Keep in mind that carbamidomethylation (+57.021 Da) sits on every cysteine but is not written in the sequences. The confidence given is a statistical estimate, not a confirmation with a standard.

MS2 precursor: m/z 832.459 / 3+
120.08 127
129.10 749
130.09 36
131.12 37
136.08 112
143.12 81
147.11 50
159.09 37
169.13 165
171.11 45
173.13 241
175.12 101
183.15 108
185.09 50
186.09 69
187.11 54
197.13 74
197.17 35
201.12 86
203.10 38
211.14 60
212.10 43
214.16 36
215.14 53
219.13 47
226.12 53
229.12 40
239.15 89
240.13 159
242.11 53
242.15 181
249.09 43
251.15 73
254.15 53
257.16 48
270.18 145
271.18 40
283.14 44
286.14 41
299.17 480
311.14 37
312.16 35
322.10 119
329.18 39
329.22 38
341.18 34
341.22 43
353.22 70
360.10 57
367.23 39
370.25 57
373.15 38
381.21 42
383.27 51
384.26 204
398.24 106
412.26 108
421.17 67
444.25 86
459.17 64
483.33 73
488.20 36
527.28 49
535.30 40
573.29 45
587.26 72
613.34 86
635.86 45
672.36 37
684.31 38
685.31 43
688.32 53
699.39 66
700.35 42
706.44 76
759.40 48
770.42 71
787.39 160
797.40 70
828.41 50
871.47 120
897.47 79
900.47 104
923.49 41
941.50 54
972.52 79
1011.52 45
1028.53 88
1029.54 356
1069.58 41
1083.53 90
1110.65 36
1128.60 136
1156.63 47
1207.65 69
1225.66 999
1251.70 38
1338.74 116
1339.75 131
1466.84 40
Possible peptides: {"SLKDEDVLQKLPVGTTATLYFR with an M+1 precursor": 0.90}
Mods: none; Bonds covered: 17 of 21; Source protein: Very-long-chain enoyl-CoA reductase (TECR, Q9NZ01); Residues: 58-79; Neutral mass: 2494.355 Da (M+1 peak); Residues whose order the peaks leave open: S1-L2, T18-F21
Fragment annotation:
175.12 y1 +R
699.39 y5
770.42 y6 +A
871.47 y7 +T
972.52 y8 +T
1029.54 y9 +G
1128.60 y10 +V
1225.66 y11 +P
613.34 y11++
1338.74 y12 +L
1466.84 y13 +K
201.12 b2 +SL
329.22 b3 +K
444.25 b4 +D
573.29 b5 +E
688.32 b6 +D
787.39 b7 +V
900.47 b8 +L
1028.53 b9 +Q
1156.63 b10 +K
1011.52 y9-H2O
1207.65 y11-H2O
1251.70 b11-H2O
173.13 a2
254.15 int PVG
341.22 int VLQ
360.10 int DED
367.23 int LPVG
370.25 int LQK
459.17 int DEDV
483.33 int LQKL
488.20 int KDED
527.28 int PVGTTA
120.08 Imm-F
136.08 Imm-Y
1339.75 y12 13C

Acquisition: Species sampled: Homo sapiens. Sample conditions: clinical group: histologically normal; time: fetal; material: liver; extract: basic reversed-phase peptide fractionation; method: basic reversed-phase fractionation, LTQ Orbitrap Elite; fraction: 01. Proteins were cut into peptides with trypsin. Ions fragmented via HCD.